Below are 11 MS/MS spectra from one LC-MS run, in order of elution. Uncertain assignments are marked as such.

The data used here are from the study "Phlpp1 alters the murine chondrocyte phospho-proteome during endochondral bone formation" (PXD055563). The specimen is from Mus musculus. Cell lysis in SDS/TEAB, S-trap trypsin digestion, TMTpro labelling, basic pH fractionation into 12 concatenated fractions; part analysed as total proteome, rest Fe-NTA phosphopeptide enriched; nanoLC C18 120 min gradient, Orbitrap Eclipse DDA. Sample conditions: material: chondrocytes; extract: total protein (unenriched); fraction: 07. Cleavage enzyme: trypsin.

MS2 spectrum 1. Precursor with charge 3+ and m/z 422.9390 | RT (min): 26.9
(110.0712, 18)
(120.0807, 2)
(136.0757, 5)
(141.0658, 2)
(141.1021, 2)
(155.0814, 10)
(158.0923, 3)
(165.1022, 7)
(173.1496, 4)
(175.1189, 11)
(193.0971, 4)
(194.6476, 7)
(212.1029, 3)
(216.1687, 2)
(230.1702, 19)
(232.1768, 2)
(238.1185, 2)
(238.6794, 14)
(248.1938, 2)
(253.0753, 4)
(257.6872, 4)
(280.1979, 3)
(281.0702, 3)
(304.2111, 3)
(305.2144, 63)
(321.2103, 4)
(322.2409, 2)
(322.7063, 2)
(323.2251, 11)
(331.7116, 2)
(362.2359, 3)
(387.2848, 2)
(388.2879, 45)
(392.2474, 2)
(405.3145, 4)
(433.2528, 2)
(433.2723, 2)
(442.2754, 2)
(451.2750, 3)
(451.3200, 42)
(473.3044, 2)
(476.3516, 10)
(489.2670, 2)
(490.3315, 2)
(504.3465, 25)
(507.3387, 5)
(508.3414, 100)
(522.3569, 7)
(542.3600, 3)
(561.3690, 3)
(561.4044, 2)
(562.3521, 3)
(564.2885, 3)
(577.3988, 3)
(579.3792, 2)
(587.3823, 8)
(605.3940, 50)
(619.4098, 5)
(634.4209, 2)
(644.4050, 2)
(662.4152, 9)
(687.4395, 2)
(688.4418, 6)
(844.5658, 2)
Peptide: K[+304.2071]ATGPGK[+304.2071] (uncertain); else [+304.2071]-KATGPGK[+304.2071] (outside chance)
Measured neutral mass: 1265.795 Da
Assigned peaks for the first candidate:
| m/z | ion |
|---|---|
| 451.32 | y_1 |
| 508.34 | y_2 |
| 504.35 | b_2 |
| 605.39 | b_3 |
| 662.42 | b_4 |
| 331.71 | b_4(2+) |
| 490.33 | y_2-H2O |
| 587.38 | b_3-H2O |
| 644.41 | b_4-H2O |
| 322.71 | b_4-H2O(2+) |
| 405.31 | a_1 |
| 476.35 | a_2 |
| 577.40 | a_3 |
| 634.42 | a_4 |
| 155.08 | int(GP) |
| 212.10 | int(GPG) |
| 305.21 | whole tag |

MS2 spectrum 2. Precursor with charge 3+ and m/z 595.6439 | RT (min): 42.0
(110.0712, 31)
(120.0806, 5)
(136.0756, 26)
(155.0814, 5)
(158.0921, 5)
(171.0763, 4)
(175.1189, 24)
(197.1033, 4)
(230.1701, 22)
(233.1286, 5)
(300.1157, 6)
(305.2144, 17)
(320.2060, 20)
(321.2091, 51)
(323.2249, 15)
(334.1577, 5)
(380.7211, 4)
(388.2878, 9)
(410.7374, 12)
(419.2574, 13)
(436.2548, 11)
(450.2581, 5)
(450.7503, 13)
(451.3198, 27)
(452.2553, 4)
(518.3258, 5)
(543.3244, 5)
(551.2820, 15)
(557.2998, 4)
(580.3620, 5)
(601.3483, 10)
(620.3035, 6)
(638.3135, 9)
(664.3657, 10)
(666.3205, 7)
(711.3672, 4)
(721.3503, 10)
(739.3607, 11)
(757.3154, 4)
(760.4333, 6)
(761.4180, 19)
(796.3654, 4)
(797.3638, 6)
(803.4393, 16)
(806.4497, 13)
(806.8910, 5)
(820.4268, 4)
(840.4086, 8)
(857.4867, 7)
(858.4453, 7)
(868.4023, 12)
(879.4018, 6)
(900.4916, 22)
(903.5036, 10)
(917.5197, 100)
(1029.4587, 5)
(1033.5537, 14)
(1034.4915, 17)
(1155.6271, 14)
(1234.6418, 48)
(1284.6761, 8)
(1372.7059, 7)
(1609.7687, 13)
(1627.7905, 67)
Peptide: [+304.2071]-M[+15.9949]ADTGSPGMQRRR via the M+2 peak (favoured)
Measured neutral mass: 1783.910 Da (M+2 peak)
Assigned peaks:
| m/z | ion |
|---|---|
| 175.12 | y_1 |
| 803.44 | y_6 |
| 900.49 | y_7 |
| 450.75 | y_7(2+) |
| 638.31 | b_3 |
| 739.36 | b_4 |
| 158.09 | y_1-NH3 |
| 620.30 | b_3-H2O |
| 721.35 | b_4-H2O |
| 711.37 | a_4 |
| 305.21 | whole tag |

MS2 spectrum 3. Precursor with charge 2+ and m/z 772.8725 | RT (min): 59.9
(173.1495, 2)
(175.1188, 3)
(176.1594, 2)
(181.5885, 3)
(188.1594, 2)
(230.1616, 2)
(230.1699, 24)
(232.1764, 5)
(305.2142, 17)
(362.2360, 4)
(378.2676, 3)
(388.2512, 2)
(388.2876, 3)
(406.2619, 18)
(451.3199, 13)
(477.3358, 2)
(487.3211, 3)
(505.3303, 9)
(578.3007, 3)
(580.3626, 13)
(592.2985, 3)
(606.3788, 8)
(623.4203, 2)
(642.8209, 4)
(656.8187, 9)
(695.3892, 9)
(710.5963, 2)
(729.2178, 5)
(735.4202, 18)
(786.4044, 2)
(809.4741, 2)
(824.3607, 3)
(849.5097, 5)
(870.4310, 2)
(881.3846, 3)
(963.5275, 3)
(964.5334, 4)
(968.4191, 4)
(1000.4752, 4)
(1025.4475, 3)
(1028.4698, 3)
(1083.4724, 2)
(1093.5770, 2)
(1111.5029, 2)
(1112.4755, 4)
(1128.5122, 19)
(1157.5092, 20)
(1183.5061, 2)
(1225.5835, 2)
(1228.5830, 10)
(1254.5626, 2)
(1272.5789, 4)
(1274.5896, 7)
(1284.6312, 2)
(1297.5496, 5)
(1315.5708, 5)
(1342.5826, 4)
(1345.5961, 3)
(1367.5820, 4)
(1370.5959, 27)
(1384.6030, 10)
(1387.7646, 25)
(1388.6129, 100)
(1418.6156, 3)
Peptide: [+304.2071]-GASGSGPTIEEVD with a sodium ion in place of a proton (+21.982 Da) (unlocalised) (uncertain)
Measured neutral mass: 1543.730 Da
Assigned peaks:
| m/z | ion |
|---|---|
| 824.36 | y_7 |
| 881.38 | y_8 |
| 968.42 | y_9 |
| 1025.45 | y_10 |
| 1112.48 | y_11 |
| 1183.51 | y_12 |
| 362.24 | b_1 |
| 305.21 | whole tag |

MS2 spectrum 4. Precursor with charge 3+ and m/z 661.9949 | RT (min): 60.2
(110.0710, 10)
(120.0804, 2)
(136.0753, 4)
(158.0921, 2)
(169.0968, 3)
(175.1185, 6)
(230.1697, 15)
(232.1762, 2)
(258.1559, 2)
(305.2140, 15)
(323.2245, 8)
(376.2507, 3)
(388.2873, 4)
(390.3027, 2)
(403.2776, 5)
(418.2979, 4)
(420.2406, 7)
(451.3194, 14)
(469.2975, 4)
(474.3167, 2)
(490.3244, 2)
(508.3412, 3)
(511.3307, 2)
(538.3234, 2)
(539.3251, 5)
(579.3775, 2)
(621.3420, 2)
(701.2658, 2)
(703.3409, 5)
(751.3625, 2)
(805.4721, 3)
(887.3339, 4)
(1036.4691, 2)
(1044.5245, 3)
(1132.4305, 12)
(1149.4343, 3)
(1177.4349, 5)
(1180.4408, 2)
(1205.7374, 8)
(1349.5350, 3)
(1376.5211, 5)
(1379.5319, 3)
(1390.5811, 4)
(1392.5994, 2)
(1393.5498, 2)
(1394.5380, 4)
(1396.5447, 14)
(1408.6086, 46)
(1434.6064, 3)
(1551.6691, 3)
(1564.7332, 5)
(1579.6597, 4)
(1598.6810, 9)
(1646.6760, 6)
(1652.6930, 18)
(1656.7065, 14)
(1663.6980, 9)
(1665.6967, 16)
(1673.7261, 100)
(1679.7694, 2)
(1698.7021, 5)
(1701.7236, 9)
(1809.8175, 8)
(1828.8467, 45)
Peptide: unknown
Measured neutral mass: 1982.963 Da

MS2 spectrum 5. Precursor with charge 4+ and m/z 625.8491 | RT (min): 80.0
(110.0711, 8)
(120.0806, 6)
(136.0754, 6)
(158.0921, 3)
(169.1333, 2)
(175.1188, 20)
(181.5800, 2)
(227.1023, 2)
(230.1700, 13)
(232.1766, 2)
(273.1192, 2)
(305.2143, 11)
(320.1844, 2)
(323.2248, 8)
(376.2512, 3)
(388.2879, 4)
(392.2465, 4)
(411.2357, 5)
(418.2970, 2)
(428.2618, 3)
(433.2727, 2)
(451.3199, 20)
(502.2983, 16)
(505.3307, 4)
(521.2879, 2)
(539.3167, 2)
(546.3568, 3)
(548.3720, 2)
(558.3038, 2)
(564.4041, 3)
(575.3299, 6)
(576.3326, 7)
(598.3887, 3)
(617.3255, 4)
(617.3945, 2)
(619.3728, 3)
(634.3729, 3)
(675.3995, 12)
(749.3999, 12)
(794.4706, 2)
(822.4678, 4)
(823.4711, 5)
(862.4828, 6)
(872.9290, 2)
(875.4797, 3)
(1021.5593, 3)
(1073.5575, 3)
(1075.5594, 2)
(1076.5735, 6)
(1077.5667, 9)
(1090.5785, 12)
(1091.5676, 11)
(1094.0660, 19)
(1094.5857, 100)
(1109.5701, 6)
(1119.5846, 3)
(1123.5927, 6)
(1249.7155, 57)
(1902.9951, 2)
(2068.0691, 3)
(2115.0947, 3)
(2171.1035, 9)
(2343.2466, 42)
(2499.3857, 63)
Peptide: [+304.2071]-SEEQLK[+304.2071]EEGIEFK[+304.2071], carrying a sodium ion in place of a proton (+21.982 Da) at an undetermined site (uncertain)
Measured neutral mass: 2499.367 Da
Assigned peaks:
| m/z | ion |
|---|---|
| 451.32 | y_1 |
| 598.39 | y_2 |
| 392.25 | b_1 |
| 521.29 | b_2 |
| 1903.00 | b_11 |
| 120.08 | immonium F |
| 305.21 | whole tag |

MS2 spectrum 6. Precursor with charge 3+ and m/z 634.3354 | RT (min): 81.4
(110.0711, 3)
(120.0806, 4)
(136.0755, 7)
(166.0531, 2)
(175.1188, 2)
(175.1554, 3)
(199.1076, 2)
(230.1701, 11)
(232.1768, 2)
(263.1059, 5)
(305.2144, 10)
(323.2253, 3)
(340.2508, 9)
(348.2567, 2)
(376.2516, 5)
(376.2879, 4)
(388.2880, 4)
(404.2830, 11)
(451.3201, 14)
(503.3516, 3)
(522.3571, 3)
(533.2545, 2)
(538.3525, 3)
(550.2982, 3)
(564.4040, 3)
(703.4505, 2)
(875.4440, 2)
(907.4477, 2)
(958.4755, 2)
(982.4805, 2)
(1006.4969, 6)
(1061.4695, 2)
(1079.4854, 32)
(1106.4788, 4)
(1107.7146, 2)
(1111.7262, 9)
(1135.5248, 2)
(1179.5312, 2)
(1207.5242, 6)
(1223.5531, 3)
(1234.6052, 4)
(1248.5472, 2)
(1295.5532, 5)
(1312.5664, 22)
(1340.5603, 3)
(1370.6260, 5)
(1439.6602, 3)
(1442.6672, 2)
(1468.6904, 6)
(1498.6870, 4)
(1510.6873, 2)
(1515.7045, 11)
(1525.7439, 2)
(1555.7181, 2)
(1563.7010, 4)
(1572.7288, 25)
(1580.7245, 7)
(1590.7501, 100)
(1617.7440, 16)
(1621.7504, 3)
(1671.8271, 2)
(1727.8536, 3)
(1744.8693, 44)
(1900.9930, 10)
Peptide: [+304.2071]-AFSGYLGPDESK[+304.2071] with a sodium ion in place of a proton (+21.982 Da); the site is not settled (outside chance)
Measured neutral mass: 1899.984 Da
Assigned peaks:
| m/z | ion |
|---|---|
| 451.32 | y_1 |
| 538.35 | y_2 |
| 958.48 | y_6 |
| 1525.74 | y_11 |
| 376.25 | b_1 |
| 1234.61 | b_9 |
| 348.26 | a_1 |
| 1900.99 | p |
| 120.08 | immonium F |
| 136.08 | immonium Y |
| 305.21 | whole tag |

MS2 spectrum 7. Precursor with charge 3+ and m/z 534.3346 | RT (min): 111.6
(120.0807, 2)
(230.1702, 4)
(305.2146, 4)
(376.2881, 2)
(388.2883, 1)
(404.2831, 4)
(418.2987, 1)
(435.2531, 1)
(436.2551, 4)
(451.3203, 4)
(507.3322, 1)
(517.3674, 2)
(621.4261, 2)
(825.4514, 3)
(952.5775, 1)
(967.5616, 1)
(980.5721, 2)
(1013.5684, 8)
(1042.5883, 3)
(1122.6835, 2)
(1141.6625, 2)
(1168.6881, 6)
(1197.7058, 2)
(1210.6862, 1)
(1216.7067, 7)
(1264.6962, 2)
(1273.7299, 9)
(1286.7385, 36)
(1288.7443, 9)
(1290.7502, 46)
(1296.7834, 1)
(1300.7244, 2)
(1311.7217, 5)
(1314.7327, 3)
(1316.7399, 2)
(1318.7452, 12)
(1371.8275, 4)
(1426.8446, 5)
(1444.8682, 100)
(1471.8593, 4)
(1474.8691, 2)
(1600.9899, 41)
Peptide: [+304.2071]-VLQALEGLK[+304.2071] + a sodium ion in place of a proton (+21.982 Da) (site open) (outside chance)
Measured neutral mass: 1599.982 Da
Assigned peaks:
| m/z | ion |
|---|---|
| 451.32 | y_1 |
| 621.43 | y_3 |
| 1197.71 | y_8 |
| 404.28 | b_1 |
| 517.37 | b_2 |
| 980.57 | b_6 |
| 376.29 | a_1 |
| 952.58 | a_6 |
| 1600.99 | p |
| 305.21 | whole tag |

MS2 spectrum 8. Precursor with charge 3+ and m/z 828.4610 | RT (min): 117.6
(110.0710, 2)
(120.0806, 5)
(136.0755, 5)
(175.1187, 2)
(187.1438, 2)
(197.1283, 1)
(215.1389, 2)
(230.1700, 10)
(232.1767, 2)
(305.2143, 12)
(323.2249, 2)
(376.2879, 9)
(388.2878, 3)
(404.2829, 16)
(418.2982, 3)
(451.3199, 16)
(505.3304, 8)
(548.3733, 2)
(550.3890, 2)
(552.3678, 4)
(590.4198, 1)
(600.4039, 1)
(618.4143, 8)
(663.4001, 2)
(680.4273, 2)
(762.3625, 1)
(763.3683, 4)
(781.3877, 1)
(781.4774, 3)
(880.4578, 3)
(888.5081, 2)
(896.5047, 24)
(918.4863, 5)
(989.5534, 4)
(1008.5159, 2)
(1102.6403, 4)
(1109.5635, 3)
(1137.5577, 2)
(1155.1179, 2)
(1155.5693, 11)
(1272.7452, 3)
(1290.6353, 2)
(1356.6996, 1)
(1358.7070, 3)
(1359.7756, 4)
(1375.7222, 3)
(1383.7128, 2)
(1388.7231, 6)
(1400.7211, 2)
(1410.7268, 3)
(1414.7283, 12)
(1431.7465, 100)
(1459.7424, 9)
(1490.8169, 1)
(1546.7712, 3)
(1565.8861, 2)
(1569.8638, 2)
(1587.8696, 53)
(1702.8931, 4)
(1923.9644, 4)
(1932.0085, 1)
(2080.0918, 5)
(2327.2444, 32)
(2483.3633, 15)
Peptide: not identified
Measured neutral mass: 2482.361 Da

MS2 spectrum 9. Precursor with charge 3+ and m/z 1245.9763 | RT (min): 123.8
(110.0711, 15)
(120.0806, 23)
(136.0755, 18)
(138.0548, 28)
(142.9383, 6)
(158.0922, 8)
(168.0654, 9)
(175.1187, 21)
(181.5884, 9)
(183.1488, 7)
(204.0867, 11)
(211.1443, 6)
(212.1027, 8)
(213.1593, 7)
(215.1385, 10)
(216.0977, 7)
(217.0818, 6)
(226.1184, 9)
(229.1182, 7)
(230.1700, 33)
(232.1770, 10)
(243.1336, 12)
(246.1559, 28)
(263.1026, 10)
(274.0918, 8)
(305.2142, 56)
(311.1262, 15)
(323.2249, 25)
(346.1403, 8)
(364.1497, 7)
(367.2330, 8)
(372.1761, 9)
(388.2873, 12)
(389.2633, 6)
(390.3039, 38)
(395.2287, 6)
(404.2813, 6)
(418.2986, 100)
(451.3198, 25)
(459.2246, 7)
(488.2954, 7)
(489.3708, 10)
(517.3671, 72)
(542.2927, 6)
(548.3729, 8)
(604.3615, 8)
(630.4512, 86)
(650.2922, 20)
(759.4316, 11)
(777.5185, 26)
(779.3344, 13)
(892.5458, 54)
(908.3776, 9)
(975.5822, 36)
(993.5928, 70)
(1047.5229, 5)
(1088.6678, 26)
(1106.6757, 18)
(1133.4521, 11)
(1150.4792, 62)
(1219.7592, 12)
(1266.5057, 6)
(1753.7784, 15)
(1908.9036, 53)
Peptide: [+304.2071]-IVLFDTLLEEYSVPNK[+304.2071]DNQEESGMEAR via the M+1 peak (secure)
Modified residues: a TMTpro tag on the N-terminus and a TMTpro tag on K16 | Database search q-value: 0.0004 | From protein: CAAX prenyl protease 1 homolog (Zmpste24, Q80W54) | Taxon: Mus musculus | Measured neutral mass: 3734.907 Da (M+1 peak)
Assigned peaks:
| m/z | ion |
|---|---|
| 175.12 | y_1 |
| 246.16 | y_2 |
| 650.29 | y_6 |
| 779.33 | y_7 |
| 908.38 | y_8 |
| 1150.48 | y_10 |
| 1908.90 | y_14 |
| 418.30 | b_1 |
| 517.37 | b_2 |
| 630.45 | b_3 |
| 777.52 | b_4 |
| 892.55 | b_5 |
| 993.59 | b_6 |
| 1106.68 | b_7 |
| 1219.76 | b_8 |
| 158.09 | y_1-NH3 |
| 1133.45 | y_10-NH3 |
| 975.58 | b_6-H2O |
| 1088.67 | b_7-H2O |
| 390.30 | a_1 |
| 489.37 | a_2 |
| 212.10 | int(PN) |
| 213.16 | int(VL) |
| 215.14 | int(TL) |
| 217.08 | int(DT) |
| 243.13 | int(LE) |
| 263.10 | int(FD) |
| 346.14 | int(FDT-H2O) |
| 364.15 | int(FDT) |
| 372.18 | int(LEE) |
| 759.43 | int(PNK[+304.2071]D) |
| 120.08 | immonium F |
| 136.08 | immonium Y |
| 305.21 | whole tag |

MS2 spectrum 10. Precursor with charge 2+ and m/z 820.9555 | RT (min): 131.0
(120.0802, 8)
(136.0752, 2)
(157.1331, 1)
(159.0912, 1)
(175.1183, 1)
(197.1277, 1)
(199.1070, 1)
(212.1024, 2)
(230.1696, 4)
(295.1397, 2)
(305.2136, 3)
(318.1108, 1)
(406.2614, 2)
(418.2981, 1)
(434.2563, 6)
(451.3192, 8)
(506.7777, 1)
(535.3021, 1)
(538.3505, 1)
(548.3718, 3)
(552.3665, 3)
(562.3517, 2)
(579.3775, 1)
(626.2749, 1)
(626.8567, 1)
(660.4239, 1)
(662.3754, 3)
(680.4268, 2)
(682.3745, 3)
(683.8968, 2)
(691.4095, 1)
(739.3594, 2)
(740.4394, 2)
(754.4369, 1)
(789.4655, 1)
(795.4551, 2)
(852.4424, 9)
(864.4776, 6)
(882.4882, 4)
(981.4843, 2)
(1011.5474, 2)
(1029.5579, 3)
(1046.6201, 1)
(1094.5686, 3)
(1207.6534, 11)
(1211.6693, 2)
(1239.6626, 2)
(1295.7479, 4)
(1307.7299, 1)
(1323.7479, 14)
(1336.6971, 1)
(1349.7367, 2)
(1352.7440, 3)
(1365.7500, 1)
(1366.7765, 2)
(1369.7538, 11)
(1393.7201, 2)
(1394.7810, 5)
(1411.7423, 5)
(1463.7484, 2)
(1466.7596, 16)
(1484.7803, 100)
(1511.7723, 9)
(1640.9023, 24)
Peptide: none found
Measured neutral mass: 1639.896 Da

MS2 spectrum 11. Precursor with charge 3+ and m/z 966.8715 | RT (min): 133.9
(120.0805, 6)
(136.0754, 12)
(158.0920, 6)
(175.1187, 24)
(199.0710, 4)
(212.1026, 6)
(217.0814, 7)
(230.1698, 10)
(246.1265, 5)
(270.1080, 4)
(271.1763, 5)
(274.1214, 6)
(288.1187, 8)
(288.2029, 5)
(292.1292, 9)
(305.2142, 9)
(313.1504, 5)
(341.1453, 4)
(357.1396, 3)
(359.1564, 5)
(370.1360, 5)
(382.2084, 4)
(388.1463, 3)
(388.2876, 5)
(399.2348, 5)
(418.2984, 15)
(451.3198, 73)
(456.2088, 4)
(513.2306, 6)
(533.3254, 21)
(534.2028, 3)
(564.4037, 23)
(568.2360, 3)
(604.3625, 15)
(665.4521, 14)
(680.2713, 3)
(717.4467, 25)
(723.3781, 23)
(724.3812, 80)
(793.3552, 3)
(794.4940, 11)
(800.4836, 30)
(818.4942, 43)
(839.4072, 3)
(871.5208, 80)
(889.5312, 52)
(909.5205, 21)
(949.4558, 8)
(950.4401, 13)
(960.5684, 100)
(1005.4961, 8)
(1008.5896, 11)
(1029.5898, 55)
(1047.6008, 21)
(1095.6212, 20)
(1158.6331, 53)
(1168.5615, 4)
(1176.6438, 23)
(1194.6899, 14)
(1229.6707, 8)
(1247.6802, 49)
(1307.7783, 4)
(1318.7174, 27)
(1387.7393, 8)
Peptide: [+304.2071]-IN[+0.9840]ALTAASEAAC[+57.0215]LIVSVDETIK[+304.2071] (secure)
Modified residues: a TMTpro tag on the N-terminus, deamidation on N2, carbamidomethylation on C12 and a TMTpro tag on K22 | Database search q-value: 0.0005 | From protein: T-complex protein 1 subunit eta (Cct7, P80313) | Taxon: Mus musculus | Measured neutral mass: 2897.593 Da
Assigned peaks:
| m/z | ion |
|---|---|
| 451.32 | y_1 |
| 564.40 | y_2 |
| 665.45 | y_3 |
| 794.49 | y_4 |
| 909.52 | y_5 |
| 1008.59 | y_6 |
| 1095.62 | y_7 |
| 1194.69 | y_8 |
| 1307.78 | y_9 |
| 418.30 | b_1 |
| 533.33 | b_2 |
| 604.36 | b_3 |
| 717.45 | b_4 |
| 818.49 | b_5 |
| 889.53 | b_6 |
| 960.57 | b_7 |
| 1047.60 | b_8 |
| 1176.64 | b_9 |
| 1247.68 | b_10 |
| 1318.72 | b_11 |
| 800.48 | b_5-H2O |
| 871.52 | b_6-H2O |
| 1029.59 | b_8-H2O |
| 1158.63 | b_9-H2O |
| 1229.67 | b_10-H2O |
| 199.07 | int(SE-H2O) |
| 217.08 | int(SE) |
| 246.13 | int(C[+57.0215]L-CO) |
| 270.11 | int(ASE-H2O) |
| 274.12 | int(C[+57.0215]L) |
| 288.12 | int(ASE) |
| 359.16 | int(AASE) |
| 305.21 | whole tag |